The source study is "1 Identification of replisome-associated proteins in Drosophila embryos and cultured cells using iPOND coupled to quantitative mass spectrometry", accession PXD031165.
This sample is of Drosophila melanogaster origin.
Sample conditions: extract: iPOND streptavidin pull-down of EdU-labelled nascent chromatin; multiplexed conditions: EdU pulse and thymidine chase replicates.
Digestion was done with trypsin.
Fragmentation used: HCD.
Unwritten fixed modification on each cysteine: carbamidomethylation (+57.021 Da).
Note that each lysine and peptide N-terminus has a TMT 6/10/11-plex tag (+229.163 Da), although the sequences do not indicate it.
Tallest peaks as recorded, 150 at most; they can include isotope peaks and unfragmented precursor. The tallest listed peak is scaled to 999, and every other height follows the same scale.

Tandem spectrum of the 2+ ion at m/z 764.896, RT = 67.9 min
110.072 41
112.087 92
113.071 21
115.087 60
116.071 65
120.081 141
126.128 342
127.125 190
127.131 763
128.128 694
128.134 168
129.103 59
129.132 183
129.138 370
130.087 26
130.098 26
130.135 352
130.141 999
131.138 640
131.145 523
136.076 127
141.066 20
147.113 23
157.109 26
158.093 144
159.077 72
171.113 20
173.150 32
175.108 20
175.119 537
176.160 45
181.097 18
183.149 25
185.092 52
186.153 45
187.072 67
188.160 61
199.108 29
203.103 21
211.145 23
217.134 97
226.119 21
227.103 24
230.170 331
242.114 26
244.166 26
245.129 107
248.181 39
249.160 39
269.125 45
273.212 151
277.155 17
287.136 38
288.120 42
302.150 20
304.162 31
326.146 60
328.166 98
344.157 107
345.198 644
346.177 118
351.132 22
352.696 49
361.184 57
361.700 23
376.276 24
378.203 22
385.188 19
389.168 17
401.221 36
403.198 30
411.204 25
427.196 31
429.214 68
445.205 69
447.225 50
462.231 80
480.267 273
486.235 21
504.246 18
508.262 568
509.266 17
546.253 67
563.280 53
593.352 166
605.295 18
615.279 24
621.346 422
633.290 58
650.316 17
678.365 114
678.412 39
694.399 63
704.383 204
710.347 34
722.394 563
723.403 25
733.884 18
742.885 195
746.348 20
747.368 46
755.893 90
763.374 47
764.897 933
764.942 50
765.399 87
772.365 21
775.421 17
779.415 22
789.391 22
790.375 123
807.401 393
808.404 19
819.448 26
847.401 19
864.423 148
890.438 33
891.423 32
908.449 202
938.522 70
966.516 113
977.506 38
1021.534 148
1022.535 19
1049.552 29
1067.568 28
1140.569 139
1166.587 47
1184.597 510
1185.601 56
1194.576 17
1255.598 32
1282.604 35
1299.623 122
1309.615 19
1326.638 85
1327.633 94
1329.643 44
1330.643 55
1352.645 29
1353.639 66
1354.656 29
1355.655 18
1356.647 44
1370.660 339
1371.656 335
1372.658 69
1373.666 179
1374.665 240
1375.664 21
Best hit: DYITPFTTGER [99%]
Modifications: only the fixed ones
Formula: C66[13C]4H106N15[15N]O22
Calculated mass: 1527.7772 Da
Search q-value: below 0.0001
Protein match: Short-chain specific acyl-CoA dehydrogenase, mitochondrial (Arc42, Q9VDT1)
Protein positions: 131-141
Protein's organism: Drosophila melanogaster
What each peak is: 112.09 immonium R-NH3, 120.08 immonium F, 126.13 reporter ion, 127.13 reporter ion, 127.13 reporter ion, 128.13 reporter ion, 128.13 reporter ion, 129.13 reporter ion, 129.14 reporter ion, 130.14 reporter ion, 130.14 reporter ion, 131.14 reporter ion, 131.15 reporter ion, 136.08 immonium Y, 141.07 int. TG-H2O, 157.11 y1-H2O, 158.09 y1-NH3, 159.08 int. TG, 171.11 int. TP-CO, 175.11 int. TT-CO, 175.12 y1, 181.10 int. TP-H2O, 185.09 int. TT-H2O, 187.07 int. GE, 199.11 int. TP, 203.10 int. TT, 217.13 int. PF-CO, 230.17 intact tag, 245.13 int. PF, 249.16 int. YI-CO, 277.16 int. YI, 287.14 y2-NH3, 288.12 int. TGE, 304.16 y2, 328.17 int. TPF-H2O, 344.16 y3-NH3, 345.20 b1, 346.18 int. TPF, 361.18 y3, 378.20 int. YIT, 389.17 int. TTGE, 445.21 y4-NH3, 447.23 int. TPFT, 462.23 y4, 480.27 a2, 504.25 int. PFTTG, 508.26 b2, 509.27 b2+i, 546.25 y5-NH3, 563.28 y5, 593.35 a3, 621.35 b3, 633.29 int. PFTTGE, 694.40 a4, 704.38 b4-H2O, 710.35 y6, 722.39 b4, 723.40 b4+i, 755.89 prec-H2O^2, 764.90 prec^2, 765.40 prec^2+i, 789.39 y7-H2O, 790.38 y7-NH3, 807.40 y7, 808.40 y7+i, 819.45 b5, 890.44 y8-H2O, 891.42 y8-NH3, 908.45 y8, 938.52 a6, 966.52 b6, 1021.53 y9, 1022.54 y9+i, 1049.55 b7-H2O, 1067.57 b7, 1166.59 y10-H2O, 1184.60 y10, 1185.60 y10+i